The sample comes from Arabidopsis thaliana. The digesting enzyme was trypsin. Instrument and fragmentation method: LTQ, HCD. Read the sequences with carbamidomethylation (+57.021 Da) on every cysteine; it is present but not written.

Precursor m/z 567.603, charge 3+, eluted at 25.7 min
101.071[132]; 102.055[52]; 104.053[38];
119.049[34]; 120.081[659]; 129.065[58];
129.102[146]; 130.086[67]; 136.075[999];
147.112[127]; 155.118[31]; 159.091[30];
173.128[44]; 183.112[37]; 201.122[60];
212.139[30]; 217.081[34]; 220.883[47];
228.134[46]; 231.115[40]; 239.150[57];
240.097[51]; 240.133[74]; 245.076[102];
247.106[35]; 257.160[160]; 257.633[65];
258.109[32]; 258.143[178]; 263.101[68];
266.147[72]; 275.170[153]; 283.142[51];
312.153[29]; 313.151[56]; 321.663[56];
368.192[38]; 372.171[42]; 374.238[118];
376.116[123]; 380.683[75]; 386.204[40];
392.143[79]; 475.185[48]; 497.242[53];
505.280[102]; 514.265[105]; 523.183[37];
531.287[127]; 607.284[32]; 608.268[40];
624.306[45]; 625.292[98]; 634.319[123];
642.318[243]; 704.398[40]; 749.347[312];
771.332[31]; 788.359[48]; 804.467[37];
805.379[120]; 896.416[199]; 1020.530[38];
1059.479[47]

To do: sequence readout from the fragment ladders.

The uncharged mass of the precursor at m/z 567.603 (3+) is 1699.787 Da.

Beginning at water plus a proton (19.018), read the y ions from the C-terminus:
y1 147.112: +128.094 = K
y2 275.170: +128.058 = Q
y3 374.238: +99.068 = V
y4 505.280: +131.042 = M
y5 634.319: +129.039 = E
y6 749.347: +115.028 = D
y7 896.416: +147.069 = F
y8 1059.479: +163.063 = Y
The whole peptide (MH+) lies 641.32 above the last y ion, matching a gap that this step does not resolve

b-ion series, N-terminus onward, starting at 1.007 (a proton):
b2 257.160: +256.153 = a gap consistent with K + Q
b3 386.204: +129.044 = E
b4 514.265: +128.061 = Q
b5 642.318: +128.053 = Q
b6 805.379: +163.061 = Y

So far the sequence reads {256.153}EQQYFDEMVQK, with masses in place of the unread parts.

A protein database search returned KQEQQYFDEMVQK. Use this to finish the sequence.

256.153 Da is KQ, whose residues add up to 256.154.
Total: 1699.788 Da calculated, 1699.787 Da from the precursor.

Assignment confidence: confident
Assigned peaks:
* 147.112 = y1
* 275.170 = y2
* 374.238 = y3
* 505.280 = y4
* 634.319 = y5
* 749.347 = y6
* 896.416 = y7
* 1059.479 = y8
* 257.160 = b2
* 386.204 = b3
* 514.265 = b4
* 257.633 = b4²⁺
* 642.318 = b5
* 321.663 = b5²⁺
* 805.379 = b6
* 129.102 = y1-H2O
* 130.086 = y1-NH3
* 258.143 = y2-NH3
* 239.150 = b2-H2O
* 240.133 = b2-NH3
* 120.081 = b2-H2O²⁺
* 368.192 = b3-H2O
* 624.306 = b5-H2O
* 625.292 = b5-NH3
* 313.151 = b5-NH3²⁺
* 788.359 = b6-NH3
* 217.081 = internal DE-CO
* 228.134 = internal VQ
* 231.115 = internal MV
* 240.097 = internal QE-H2O
* 245.076 = internal DE
* 258.109 = internal QE
* 263.101 = internal FD
* 376.116 = internal DEM
* 392.143 = internal FDE
* 475.185 = internal DEMV
* 523.183 = internal FDEM
* 101.071 = imm(Q)
* 102.055 = imm(E)
* 104.053 = imm(M)
* 136.075 = imm(Y)